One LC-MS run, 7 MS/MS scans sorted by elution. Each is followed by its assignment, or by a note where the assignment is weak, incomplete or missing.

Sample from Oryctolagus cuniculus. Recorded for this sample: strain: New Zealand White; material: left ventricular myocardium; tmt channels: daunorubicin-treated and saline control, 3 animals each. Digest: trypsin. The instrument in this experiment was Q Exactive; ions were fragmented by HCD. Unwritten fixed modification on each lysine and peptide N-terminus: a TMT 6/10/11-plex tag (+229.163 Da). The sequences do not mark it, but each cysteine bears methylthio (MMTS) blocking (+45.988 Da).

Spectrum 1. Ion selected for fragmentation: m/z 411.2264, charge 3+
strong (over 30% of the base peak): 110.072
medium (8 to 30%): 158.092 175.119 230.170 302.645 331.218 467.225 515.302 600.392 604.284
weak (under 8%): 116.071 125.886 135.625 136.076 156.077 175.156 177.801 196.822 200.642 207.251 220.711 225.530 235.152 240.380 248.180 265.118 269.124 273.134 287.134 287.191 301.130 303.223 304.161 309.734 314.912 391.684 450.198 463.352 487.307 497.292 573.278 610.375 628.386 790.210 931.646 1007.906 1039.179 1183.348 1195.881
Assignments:
- y1+, 175.119
- y2+, 304.161
- y3+, 467.225
- y4+, 604.284
- y4++, 302.645
- b1+, 331.218
- b3+, 515.302
- b4+, 628.386
- y1-NH3+, 158.092
- y2-NH3+, 287.134
- y3-NH3+, 450.198
- b3-H2O+, 497.292
- b4-H2O+, 610.375
- a1+, 303.223
- a3+, 487.307
- a4+, 600.392
- internal HY-CO, 273.134
- internal HY, 301.130
- Imm-H, 110.072
- Imm-Y, 136.076
- whole tag, 230.170
Peptide candidates: {"TPSLHYER": "95%"}

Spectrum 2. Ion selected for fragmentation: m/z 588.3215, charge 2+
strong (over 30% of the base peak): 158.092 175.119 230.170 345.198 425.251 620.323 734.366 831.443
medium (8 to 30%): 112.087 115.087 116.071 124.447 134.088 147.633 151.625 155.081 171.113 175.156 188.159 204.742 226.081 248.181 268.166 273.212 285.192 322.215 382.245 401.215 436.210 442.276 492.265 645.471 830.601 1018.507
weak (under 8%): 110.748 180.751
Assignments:
- y1+, 175.119
- y4+, 442.276
- y7+, 831.443
- b1+, 345.198
- b2+, 492.265
- b3+, 620.323
- b4+, 734.366
- y1-NH3+, 158.092
- y4-NH3+, 425.251
- internal PG, 155.081
- internal GL, 171.113
- internal PGL, 268.166
- Imm-R-NH3, 112.087
- whole tag, 230.170
Peptide candidates: {"DFQNPGLR": "75%"}

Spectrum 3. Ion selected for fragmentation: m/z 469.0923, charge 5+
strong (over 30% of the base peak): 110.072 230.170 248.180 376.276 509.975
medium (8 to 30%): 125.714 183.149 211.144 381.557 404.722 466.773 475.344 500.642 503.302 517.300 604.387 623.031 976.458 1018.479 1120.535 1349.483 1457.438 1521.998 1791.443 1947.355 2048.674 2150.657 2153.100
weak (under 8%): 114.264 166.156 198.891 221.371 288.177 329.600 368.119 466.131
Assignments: none made
Peptide candidates: none found

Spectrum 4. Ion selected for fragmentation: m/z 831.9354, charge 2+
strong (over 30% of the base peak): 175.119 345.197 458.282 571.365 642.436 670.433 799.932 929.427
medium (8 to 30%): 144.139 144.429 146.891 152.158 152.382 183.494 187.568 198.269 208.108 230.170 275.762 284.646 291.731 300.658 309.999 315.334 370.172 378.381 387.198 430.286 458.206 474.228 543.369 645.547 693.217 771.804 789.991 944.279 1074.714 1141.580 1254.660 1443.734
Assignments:
- y1+, 175.119
- y3+, 387.198
- y4+, 474.228
- b1+, 345.197
- b2+, 458.282
- b3+, 571.365
- b4+, 670.433
- y3-NH3+, 370.172
- y9-CH4SO+, 929.427
- y11-CH4SO+, 1141.580
- y12-CH4SO+, 1254.660
- a2+, 430.286
- a3+, 543.369
- a4+, 642.436
- prec-CH4SO++, 799.932
- whole tag, 230.170
Peptide candidates: {"DLLVPM(ox)SSTSPDR": "85%"}

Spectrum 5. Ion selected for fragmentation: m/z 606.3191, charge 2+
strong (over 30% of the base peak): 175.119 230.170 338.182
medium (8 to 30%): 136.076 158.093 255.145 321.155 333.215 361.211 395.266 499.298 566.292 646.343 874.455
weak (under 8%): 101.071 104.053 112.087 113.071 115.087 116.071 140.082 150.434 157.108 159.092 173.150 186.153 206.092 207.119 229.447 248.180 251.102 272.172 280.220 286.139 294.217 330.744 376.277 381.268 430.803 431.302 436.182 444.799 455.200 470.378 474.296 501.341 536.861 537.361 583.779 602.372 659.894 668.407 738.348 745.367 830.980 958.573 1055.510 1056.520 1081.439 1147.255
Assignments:
- y1+, 175.119
- y2+, 338.182
- y4+, 566.292
- y6+, 738.348
- b1+, 361.211
- b2+, 474.296
- b4+, 646.343
- b6+, 874.455
- y1-H2O+, 157.108
- y1-NH3+, 158.093
- y2-NH3+, 321.155
- y3-NH3+, 436.182
- a1+, 333.215
- internal LGD, 286.139
- Imm-M, 104.053
- Imm-R-NH3, 112.087
- Imm-Y, 136.076
- whole tag, 230.170
Peptide candidates: {"MLGDIDYR": "60%"}

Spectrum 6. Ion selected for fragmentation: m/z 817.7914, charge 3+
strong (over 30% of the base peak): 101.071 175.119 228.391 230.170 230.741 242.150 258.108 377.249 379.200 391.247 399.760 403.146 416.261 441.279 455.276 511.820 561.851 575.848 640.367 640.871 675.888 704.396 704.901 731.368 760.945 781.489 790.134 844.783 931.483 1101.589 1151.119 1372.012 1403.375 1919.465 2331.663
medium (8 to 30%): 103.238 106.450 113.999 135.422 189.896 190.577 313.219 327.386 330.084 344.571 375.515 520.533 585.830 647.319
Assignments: none made
Peptide candidates: unassigned

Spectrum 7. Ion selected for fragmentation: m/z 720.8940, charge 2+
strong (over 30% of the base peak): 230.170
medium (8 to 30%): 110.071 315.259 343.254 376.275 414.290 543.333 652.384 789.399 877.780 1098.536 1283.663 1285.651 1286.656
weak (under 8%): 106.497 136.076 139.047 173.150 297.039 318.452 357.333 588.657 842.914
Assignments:
- y1+, 376.275
- y3+, 652.384
- y7+, 1098.536
- b1+, 343.254
- b2+, 414.290
- b3+, 543.333
- b5+, 789.399
- a1+, 315.259
- whole tag, 230.170
Peptide candidates: {"IAEMDFEK": "80%"}